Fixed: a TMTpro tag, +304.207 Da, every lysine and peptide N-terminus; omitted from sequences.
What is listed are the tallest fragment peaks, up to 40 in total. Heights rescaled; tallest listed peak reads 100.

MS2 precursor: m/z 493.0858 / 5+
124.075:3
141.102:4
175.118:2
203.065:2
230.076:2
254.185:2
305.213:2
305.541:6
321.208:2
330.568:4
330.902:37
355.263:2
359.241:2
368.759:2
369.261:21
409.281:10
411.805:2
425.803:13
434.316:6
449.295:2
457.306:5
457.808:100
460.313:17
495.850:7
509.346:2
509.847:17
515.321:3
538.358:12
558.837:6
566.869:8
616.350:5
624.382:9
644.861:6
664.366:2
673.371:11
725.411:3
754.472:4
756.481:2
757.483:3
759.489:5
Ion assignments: 175.118 [y1 +R] | 409.281 [y4++ +PLK] | 457.808 [y5++ +P] | 305.541 [y5+++] | 515.321 [y6++ +D] | 616.350 [y8++ +DS] | 644.861 [y9++ +G] | 369.261 [b1++ +K] | 425.803 [b2++ +L] | 558.837 [b4++ +S(+79.97)V] | 673.371 [b7++ +GGD] | 449.295 [y5-NH3++] | 460.313 [b3-H3PO4++] | 509.847 [b4-H3PO4++] | 538.358 [b5-H3PO4++] | 566.869 [b6-H3PO4++] | 624.382 [b7-H3PO4++] | 664.366 [b7-H2O++] | 725.411 [b9-H3PO4++] | 203.065 [int. DS] | 230.076 [int. GGD] | 305.213 [tag ion]
Match: KLS(+79.97)VGGDSDPPLKR
Match confidence: 98%
Could also be: nothing close
PTMs: phosphorylation on S3; Molecular formula: C87[13C]21H185N22[15N]6O33P; Precursor mass error: +0.1 ppm; Bonds covered: 10 of 13; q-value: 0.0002; Measured neutral mass: 2460.393 Da

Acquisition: Sample conditions: fraction: 1. The peptides come from proteins digested with trypsin. The fragmentation method was HCD.